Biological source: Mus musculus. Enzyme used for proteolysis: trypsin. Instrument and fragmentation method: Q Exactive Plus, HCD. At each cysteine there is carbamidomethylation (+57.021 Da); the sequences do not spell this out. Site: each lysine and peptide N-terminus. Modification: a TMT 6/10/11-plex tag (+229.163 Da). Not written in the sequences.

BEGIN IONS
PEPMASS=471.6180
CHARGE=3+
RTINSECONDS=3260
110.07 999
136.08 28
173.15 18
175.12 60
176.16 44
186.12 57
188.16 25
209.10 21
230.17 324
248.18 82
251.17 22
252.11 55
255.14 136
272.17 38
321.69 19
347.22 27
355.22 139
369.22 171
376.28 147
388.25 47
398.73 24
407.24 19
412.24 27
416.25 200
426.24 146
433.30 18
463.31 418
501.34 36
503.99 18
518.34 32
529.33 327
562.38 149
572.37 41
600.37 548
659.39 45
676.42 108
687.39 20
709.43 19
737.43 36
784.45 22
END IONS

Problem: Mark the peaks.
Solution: 376.28 = y1 +K | 463.31 = y2 +S | 562.38 = y3 +V | 676.42 = y4 +N | 407.24 = y5²⁺ +H | 416.25 = b1 +W | 529.33 = b2 +L | 600.37 = b3 +A | 737.43 = b4 +H | 369.22 = b4²⁺ | 426.24 = b5²⁺ +N | 659.39 = y4-NH3 | 398.73 = y5-NH3²⁺ | 388.25 = a1 | 501.34 = a2 | 572.37 = a3 | 709.43 = a4 | 209.10 = AH internal | 252.11 = HN internal | 110.07 = imm. H | 230.17 = cleaved tag

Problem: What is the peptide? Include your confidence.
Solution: {"WLAHNVSK": "99%"}

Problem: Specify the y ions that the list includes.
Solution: y1, y2, y3, y4 and y5.

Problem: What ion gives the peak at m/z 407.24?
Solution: For m/z 407.24, the assignment is y5²⁺: the last 5 residues (HNVSK), charge 2+.

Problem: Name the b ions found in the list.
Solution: b1, b2, b3, b4 and b5.

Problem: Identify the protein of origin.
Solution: Phosphatidylinositol 4,5-bisphosphate 3-kinase catalytic subunit delta isoform (Pik3cd, O35904), residues 1032 to 1039 (not unique: other genes encoding it, 1).